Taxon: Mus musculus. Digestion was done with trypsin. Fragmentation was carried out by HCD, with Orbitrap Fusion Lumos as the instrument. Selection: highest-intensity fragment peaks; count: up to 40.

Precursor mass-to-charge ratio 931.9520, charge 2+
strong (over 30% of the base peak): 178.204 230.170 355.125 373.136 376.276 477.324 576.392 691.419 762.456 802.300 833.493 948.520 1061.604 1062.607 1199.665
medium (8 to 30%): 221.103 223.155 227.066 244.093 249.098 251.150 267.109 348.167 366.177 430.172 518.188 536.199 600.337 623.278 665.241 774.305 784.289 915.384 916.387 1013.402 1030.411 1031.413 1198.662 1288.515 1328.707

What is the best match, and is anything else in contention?
EDQYEHLDAADVTK(tmt) (confidence 0.99)

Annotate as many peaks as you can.
376.276 y1+
477.324 y2+
576.392 y3+
691.419 y4+
762.456 y5+
833.493 y6+
948.520 y7+
1061.604 y8+
1198.662 y9+
373.136 b3+
536.199 b4+
665.241 b5+
802.300 b6+
915.384 b7+
1030.411 b8+
227.066 b2-H2O+
355.125 b3-H2O+
518.188 b4-H2O+
784.289 b6-H2O+
774.305 a6+
223.155 internal-HL-CO
244.093 internal-DQ
249.098 internal-EH-H2O
251.150 internal-HL
267.109 internal-EH
366.177 internal-HLD
430.172 internal-YEH
230.170 cleaved tag
916.387 b7+ iso1
1031.413 b8+ iso1
1062.607 y8+ iso1